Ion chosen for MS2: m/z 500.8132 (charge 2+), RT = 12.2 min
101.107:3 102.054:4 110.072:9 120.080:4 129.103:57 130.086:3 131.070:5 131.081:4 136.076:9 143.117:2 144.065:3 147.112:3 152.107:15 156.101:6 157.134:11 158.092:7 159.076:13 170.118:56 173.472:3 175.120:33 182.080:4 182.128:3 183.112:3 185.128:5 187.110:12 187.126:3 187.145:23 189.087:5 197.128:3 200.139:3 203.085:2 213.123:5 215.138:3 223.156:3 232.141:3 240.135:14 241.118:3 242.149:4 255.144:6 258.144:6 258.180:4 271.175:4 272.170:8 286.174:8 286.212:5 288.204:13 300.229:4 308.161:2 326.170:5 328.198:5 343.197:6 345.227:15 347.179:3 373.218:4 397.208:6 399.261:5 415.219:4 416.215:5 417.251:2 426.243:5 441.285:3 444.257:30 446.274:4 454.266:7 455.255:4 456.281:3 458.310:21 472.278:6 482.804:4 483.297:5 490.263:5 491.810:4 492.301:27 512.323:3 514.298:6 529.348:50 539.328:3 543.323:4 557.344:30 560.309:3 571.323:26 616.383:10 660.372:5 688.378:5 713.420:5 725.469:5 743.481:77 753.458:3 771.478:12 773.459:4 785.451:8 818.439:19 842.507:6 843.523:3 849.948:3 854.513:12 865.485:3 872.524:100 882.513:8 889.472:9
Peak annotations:
175.120,y1+ +R
288.204,y2+ +I
345.227,y3+ +G
458.310,y4+ +L
529.348,y5+ +A
743.481,y6+ +K[hydroxyisobutyryl]
872.524,y7+ +E
258.144,b2+ +KE
472.278,b3+ +K[hydroxyisobutyryl]
713.420,b6+ +ALG
158.092,y1-NH3+
271.175,y2-NH3+
328.198,y3-NH3+
441.285,y4-NH3+
512.323,y5-NH3+
854.513,y7-H2O+
240.135,b2-H2O+
241.118,b2-NH3+
454.266,b3-H2O+
455.255,b3-NH3+
101.107,a1+
491.810,precursor-H2O++
492.301,precursor-NH3++
157.134,int(AL-CO)
185.128,int(AL)
242.149,int(ALG)
258.180,int(K[hydroxyisobutyryl]A-CO)
286.174,int(K[hydroxyisobutyryl]A)
397.208,int(EK[hydroxyisobutyryl]A-H2O)
399.261,int(K[hydroxyisobutyryl]AL)
415.219,int(EK[hydroxyisobutyryl]A)
456.281,int(K[hydroxyisobutyryl]ALG)
102.054,Imm-E
Candidate sequences:
1. KEK[hydroxyisobutyryl]ALGIR (90%)
Chemical formula: C44H81N13O13
Calculated mass: 999.6077 Da
Error: +4.2 ppm
Intensity explained: 47%
Bond coverage: 7 of 7
Protein: Protein S100-A13 (S100a13, P97352)
Protein positions: 89-96
Organism: Mus musculus
Measured neutral mass: 999.612 Da

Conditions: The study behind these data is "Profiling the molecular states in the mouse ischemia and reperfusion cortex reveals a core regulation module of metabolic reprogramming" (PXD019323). The sample analysed here came from Mus musculus. The protein sample was treated with trypsin for digestion. Tandem mass spectra were obtained on Q Exactive Plus by means of HCD fragmentation.